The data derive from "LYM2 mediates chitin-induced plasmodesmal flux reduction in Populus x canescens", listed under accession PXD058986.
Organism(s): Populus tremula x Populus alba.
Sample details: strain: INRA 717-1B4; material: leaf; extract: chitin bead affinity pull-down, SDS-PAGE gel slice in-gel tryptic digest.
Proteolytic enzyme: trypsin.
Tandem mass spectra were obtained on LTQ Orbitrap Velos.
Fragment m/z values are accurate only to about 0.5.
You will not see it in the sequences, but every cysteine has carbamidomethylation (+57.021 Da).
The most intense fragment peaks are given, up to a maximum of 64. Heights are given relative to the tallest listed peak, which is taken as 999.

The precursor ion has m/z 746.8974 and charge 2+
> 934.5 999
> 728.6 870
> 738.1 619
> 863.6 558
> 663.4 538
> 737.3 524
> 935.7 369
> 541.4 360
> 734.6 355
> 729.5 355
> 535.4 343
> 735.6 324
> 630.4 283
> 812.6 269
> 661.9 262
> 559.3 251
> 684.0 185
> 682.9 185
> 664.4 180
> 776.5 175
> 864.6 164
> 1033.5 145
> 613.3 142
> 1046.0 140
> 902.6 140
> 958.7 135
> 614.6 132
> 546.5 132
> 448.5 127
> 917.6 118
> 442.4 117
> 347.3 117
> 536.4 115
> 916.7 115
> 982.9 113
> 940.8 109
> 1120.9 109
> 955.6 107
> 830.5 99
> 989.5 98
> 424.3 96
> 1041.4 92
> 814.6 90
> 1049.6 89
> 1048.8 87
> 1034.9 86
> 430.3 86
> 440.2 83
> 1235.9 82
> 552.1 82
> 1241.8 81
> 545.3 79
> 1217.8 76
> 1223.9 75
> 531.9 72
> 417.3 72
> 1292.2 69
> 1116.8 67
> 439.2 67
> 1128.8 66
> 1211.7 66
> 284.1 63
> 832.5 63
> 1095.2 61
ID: SAVDSVASIQSTLSK - very strong
Modified residues: none
Molecular formula: C62H109N17O25
Matched intensity: 45%
Bonds covered: 8 of 14
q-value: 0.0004
Precursor neutral mass: 1491.780 Da
Order taken from the database: S1-S5, L13-K15
Interpreted peaks:
ion	m/z
y9	934.5
p-H2O^2	738.1
y8	863.6
y6	663.4
y9 M+1	935.7
y5	535.4
b7	630.4
b9-H2O	812.6
b6	559.3
y6 M+1	664.4
y7	776.5
y8 M+1	864.6
y10	1033.5
y4	448.5
y3	347.3
y5 M+1	536.4
b9	830.5
y4-H2O	430.3
y12-H2O	1217.8
b12-H2O	1128.8